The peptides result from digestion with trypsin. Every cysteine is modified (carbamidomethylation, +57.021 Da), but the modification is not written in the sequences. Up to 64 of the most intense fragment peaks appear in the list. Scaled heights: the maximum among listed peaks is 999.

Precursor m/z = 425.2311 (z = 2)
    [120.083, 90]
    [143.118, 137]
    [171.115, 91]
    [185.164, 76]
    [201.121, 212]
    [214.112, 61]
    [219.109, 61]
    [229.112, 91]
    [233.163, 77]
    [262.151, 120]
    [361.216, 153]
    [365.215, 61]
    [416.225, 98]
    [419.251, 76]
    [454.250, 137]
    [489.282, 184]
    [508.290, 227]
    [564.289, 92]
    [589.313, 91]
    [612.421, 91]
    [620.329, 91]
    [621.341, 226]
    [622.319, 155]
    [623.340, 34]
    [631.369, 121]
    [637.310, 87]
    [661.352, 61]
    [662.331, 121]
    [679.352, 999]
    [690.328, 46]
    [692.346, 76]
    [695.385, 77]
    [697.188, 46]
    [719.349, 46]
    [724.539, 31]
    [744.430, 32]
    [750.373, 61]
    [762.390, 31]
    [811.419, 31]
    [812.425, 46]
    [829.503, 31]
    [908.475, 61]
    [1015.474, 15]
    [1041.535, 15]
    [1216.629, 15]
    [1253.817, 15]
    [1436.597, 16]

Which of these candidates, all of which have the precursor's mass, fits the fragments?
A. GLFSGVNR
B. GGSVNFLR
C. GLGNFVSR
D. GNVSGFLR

C, peptide GLGNFVSR. Series b and y, matched ions: 2 for A, 0 for B, 6 for C and 0 for D.

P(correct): 0.99
Matched peaks: imm(F) 120.08, a2 143.12, b2 171.12, y2 262.15, y3 361.22, precursor-H2O 2+ 416.23, y4 508.29, y5 622.32, y6-H2O 661.35, y6-NH3 662.33, y6 679.35